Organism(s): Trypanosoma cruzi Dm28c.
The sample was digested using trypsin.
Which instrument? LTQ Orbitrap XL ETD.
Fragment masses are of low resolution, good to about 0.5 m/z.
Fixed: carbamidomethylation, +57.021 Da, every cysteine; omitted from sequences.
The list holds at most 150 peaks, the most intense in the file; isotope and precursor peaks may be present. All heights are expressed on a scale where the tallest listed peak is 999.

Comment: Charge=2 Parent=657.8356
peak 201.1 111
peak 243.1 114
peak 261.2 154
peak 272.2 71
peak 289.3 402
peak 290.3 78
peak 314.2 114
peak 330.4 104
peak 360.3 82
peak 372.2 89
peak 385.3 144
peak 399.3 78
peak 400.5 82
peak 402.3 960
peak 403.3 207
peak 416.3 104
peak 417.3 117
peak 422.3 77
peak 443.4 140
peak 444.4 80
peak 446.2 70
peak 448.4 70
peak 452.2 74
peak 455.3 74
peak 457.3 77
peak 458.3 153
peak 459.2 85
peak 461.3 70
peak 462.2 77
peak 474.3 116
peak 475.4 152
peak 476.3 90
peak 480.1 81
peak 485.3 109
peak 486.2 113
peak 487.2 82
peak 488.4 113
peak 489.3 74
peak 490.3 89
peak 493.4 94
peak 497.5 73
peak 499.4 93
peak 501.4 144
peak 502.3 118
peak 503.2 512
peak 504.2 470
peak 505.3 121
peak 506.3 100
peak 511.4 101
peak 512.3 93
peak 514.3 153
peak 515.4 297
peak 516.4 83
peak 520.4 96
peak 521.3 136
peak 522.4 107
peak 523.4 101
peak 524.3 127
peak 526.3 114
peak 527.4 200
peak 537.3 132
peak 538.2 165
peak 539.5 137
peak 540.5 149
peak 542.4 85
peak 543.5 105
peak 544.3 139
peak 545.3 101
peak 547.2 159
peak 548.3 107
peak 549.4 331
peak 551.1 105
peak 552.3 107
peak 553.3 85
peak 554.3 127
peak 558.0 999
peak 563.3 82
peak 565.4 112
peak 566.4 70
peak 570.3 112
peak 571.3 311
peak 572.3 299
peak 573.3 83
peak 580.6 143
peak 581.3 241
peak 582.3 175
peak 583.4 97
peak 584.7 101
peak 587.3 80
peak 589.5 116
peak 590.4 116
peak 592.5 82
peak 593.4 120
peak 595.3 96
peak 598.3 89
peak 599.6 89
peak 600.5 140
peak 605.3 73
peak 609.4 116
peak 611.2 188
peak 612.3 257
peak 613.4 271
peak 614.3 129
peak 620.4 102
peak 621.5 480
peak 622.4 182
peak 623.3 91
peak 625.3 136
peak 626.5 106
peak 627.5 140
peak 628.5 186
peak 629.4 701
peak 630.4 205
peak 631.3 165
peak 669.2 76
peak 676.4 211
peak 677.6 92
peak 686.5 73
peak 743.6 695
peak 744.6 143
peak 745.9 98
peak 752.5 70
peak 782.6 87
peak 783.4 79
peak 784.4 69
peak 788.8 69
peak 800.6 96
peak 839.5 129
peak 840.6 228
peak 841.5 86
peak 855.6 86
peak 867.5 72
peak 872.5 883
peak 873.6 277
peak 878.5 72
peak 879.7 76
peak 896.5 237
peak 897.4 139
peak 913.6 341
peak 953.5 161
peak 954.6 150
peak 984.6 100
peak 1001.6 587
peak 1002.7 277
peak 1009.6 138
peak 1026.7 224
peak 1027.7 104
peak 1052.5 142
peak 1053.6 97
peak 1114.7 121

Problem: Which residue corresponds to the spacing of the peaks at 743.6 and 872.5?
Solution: Spacing 128.9 -> glutamate (E), residue mass 129.0.

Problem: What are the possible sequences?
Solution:
* AEIEENNIINR | secure

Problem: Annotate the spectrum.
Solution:
201.1,b2
272.2,y2-NH3
289.3,y2
314.2,b3
385.3,y3-NH3
402.3,y3
403.3,y3 13C
497.5,y4-H2O
515.4,y4
516.4,y4 13C
554.3,b5-H2O
558.0,y9^2+
629.4,y5
630.4,y5 13C
686.5,b6
743.6,y6
744.6,y6 13C
872.5,y7
873.6,y7 13C
896.5,b8-NH3
897.4,b8-NH3 13C
913.6,b8
1001.6,y8
1002.7,y8 13C
1009.6,b9-NH3
1026.7,b9
1027.7,b9 13C
1114.7,y9